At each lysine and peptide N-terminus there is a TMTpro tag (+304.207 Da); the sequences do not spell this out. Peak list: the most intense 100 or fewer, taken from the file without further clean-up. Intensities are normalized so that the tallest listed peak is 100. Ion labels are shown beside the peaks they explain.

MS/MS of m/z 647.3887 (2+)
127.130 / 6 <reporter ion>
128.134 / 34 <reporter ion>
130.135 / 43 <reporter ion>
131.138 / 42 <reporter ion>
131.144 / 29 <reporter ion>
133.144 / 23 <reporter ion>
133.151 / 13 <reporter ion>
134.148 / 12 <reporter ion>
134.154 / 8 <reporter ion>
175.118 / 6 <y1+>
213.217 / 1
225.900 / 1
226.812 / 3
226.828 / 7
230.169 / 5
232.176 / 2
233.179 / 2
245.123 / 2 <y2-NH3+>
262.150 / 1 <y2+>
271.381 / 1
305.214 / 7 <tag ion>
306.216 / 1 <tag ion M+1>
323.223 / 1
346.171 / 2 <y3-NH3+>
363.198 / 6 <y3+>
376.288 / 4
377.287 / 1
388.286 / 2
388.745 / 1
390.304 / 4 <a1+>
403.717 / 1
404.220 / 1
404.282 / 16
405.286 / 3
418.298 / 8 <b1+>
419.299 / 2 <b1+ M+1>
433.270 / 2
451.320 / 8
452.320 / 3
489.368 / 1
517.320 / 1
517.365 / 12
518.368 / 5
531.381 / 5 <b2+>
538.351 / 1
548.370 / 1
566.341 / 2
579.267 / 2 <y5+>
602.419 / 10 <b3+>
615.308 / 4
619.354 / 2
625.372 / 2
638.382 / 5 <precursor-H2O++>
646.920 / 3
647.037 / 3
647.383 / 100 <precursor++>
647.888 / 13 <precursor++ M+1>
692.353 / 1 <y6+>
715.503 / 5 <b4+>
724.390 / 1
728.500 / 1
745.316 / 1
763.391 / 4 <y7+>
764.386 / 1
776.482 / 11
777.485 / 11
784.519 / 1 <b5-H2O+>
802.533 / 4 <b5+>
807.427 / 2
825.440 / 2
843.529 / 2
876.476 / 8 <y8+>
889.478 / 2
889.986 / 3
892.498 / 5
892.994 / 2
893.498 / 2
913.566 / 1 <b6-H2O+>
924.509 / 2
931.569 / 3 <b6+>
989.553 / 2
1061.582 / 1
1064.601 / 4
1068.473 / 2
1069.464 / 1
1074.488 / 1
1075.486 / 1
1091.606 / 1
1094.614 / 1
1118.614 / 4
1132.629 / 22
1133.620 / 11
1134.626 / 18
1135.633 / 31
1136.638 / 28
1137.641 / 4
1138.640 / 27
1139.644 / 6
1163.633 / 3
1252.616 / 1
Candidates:
1. LLALSETSR [high]
PTMs: only the fixed ones; Formula: C50[13C]7H101N13[15N]2O18; Share of listed intensity explained: 56%; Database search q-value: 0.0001; Measured neutral mass: 1292.763 Da; Order not fixed by the main ion series: none

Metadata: Enzyme: trypsin. Measurements were performed with Orbitrap Fusion Lumos as the instrument.